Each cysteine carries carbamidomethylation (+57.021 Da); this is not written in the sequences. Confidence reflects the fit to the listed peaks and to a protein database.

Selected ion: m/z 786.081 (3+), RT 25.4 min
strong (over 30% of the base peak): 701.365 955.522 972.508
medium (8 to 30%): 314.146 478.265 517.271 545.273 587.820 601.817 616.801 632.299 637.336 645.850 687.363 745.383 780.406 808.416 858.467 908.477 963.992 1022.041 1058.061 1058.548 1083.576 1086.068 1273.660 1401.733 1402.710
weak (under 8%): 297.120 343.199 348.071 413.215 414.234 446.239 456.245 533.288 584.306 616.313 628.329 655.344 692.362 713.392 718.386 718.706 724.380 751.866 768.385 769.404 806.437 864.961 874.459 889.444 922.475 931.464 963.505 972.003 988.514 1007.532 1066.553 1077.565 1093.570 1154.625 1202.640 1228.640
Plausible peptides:
1. GLATAVSHHGTGLAQPLLDAAEAR | 99%
Cleavages seen: 16 of 23
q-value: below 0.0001
From protein: Acetyltransferase, GNAT family (MXAN_0112, Q1DG28)
Observed mass: 2355.221 Da
Labelled peaks:
955.522: y9
701.365: b15++
478.265: y9++
637.336: b14++
745.383: y7
632.299: y6
517.271: y5
601.817: b13++
1401.733: b15
1273.660: b14
780.406: precursor-NH3+++
545.273: b12++
858.467: y8
1083.576: y10
1058.061: y21++
533.288: y10-H2O++
972.003: y19++
1093.570: y22++
692.362: b15-H2O++
922.475: y18++
1154.625: y11
713.392: y14++
1007.532: y20++
1066.553: y10-NH3
1202.640: b13
874.459: b9
806.437: b17++
446.239: y4
963.505: y19-NH3++
343.199: b4
414.234: b5
628.329: b14-H2O++
931.464: b10

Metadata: The specimen is from Myxococcus xanthus DK 1622. Experimental condition: strain: DK1622 background; material: cells. The protease used was trypsin. Data were collected with HCD fragmentation on Orbitrap Exploris 480.